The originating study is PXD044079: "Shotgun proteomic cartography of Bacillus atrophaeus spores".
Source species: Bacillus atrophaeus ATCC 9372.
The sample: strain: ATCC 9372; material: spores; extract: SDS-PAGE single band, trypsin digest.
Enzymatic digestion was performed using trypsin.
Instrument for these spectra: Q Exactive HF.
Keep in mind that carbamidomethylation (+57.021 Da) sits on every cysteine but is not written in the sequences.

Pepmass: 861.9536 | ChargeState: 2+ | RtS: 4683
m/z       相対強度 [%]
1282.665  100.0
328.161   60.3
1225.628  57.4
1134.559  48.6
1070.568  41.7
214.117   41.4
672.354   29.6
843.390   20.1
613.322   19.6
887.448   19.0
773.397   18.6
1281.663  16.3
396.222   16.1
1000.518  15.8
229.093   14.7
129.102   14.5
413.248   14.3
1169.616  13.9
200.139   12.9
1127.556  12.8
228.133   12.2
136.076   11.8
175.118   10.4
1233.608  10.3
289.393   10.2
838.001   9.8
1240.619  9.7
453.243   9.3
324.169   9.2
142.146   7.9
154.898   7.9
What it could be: {"VNNIGPGAINTPIN[Deamidated]AEK": "85%"}
Mods: deamidation on N14; Elemental formula: C74H123N21O26; Calculated monoisotopic mass: 1721.8948 Da; Error: -1.3 ppm; Bonds covered: 8 of 16; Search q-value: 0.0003; Species: Bacillus atrophaeus; Neutral mass: 1721.893 Da; Order not shown by the fragments: V1-N2, P6-A8, P12-K17
Peak annotations: 672.354 [y6]; 773.397 [y7]; 887.448 [y8]; 1000.518 [y9]; 1225.628 [y12]; 613.322 [y12++]; 1282.665 [y13]; 214.117 [b2]; 328.161 [b3]; 129.102 [y1-H2O]; 200.139 [int NI-CO]; 228.133 [int NI]; 229.093 [int NN]; 453.243 [int PGAIN]